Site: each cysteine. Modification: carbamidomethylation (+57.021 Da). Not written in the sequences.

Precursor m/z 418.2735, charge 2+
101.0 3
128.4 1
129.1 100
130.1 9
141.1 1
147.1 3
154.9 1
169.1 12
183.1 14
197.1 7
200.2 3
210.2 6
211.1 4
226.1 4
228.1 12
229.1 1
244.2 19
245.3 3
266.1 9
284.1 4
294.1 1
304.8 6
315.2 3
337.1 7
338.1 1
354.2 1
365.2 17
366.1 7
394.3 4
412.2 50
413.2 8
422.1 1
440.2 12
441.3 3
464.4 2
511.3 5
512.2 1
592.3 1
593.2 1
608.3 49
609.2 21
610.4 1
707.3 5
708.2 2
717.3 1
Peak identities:
147.1 → y1+ +K
244.2 → y2+ +P
315.2 → y3+ +A
412.2 → y4+ +P
511.3 → y5+ +V
608.3 → y6+ +P
304.8 → y6++
707.3 → y7+ +V
228.1 → b2+ +KV
129.1 → y1-H2O+
226.1 → y2-H2O+
394.3 → y4-H2O+
210.2 → b2-H2O+
101.0 → a1+
200.2 → a2+
413.2 → y4+ M+1
512.2 → y5+ M+1
609.2 → y6+ M+1
708.2 → y7+ M+1
Candidates:
1) KVPVPAPK: 95%
PTMs: none | Calculated mass: 834.5327 Da | From protein: Titin (TTN, Q8WZ42) | Residues: 10971-10978 | Organism: Homo sapiens | Neutral mass: 834.532 Da

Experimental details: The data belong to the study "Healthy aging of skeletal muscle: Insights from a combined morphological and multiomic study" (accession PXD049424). Sampled organism(s): Homo sapiens. Proteolytic enzyme: trypsin. Run on Orbitrap Fusion Lumos, fragmented with HCD. Fragment m/z values are accurate only to about 0.5.